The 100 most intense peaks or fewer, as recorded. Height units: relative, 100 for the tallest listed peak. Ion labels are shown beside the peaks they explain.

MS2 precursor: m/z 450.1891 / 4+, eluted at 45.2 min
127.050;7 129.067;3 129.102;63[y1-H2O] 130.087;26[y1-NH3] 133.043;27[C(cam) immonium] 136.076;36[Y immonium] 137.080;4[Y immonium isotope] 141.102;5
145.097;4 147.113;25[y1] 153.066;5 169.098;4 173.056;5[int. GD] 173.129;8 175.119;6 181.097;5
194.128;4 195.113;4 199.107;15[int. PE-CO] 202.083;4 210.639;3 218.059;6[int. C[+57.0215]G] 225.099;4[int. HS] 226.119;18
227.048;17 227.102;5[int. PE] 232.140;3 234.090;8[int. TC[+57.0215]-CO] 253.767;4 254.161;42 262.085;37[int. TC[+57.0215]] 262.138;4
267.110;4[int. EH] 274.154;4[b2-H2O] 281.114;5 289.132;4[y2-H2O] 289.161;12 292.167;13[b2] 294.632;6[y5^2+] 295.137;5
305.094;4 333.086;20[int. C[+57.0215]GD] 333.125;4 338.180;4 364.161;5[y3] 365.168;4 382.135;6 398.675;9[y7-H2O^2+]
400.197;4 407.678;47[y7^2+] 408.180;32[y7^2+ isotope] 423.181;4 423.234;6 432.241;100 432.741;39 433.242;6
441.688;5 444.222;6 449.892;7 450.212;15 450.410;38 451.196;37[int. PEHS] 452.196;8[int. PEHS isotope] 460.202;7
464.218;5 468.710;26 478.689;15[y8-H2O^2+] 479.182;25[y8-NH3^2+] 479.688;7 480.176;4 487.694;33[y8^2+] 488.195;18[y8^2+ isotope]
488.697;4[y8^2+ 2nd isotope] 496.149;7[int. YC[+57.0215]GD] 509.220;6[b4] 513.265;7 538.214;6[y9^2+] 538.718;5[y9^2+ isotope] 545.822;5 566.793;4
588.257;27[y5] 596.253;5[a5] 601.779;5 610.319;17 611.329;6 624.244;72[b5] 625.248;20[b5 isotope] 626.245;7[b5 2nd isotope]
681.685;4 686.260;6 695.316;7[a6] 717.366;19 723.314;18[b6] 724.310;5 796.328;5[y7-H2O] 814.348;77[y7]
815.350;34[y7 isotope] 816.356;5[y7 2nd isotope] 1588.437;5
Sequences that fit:
#1 KYC[+57.0215]GDVTC[+57.0215]PEHSGC[+57.0215]K	confident
Modified residues: carbamidomethylation on C3, carbamidomethylation on C8 and carbamidomethylation on C14
Theoretical neutral mass: 1796.7280 Da
Intensity explained: 60%
From protein: Uncharacterized protein (NEMVEDRAFT_v1g196524, A7RFR0)
Species: Nematostella vectensis
Measured neutral mass: 1796.727 Da
Residues whose order the peaks leave open: K1-Y2, C3-G4, P9-E10, H11-S12, G13-C14

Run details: The biological material was derived from Nematostella vectensis. The proteins were cleaved with trypsin. Acquired on Q Exactive with HCD.